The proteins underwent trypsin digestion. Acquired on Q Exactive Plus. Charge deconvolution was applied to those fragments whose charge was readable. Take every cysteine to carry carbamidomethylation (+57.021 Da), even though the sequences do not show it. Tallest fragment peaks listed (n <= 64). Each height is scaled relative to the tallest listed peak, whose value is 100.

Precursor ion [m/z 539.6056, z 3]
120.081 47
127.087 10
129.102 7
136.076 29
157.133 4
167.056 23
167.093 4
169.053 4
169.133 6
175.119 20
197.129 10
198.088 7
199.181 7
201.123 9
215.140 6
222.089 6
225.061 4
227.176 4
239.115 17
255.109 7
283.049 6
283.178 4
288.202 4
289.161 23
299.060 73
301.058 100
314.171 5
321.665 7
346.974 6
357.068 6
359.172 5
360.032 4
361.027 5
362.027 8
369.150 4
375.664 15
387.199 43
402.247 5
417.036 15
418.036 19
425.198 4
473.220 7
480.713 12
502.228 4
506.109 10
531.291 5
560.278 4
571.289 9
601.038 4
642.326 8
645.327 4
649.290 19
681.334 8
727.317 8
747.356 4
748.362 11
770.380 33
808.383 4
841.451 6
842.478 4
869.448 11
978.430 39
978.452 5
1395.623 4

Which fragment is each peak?
175.119 [y1 +R]; 387.199 [y3 +PD]; 502.228 [y4 +D]; 649.290 [y5 +F]; 748.362 [y6 +V]; 571.289 [b5]; 642.326 [b6 +A]; 321.665 [b6++]; 770.380 [b7 +Q]; 869.448 [b8 +V]; 255.109 [b2-NH3]; 841.451 [a8]; 120.081 [imm. F]

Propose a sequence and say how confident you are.
DREGLAQVVFDPDR
Confidence in the match: 0.99

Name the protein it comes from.
Aspartate--tRNA(Asp/Asn) ligase (aspS, Q51422), residues 41 to 54.

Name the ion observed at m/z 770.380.
Peak m/z 770.380 -> b7: the first 7 residues (DREGLAQ), charge 1+.

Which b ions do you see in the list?
b5, b6, b7 and b8.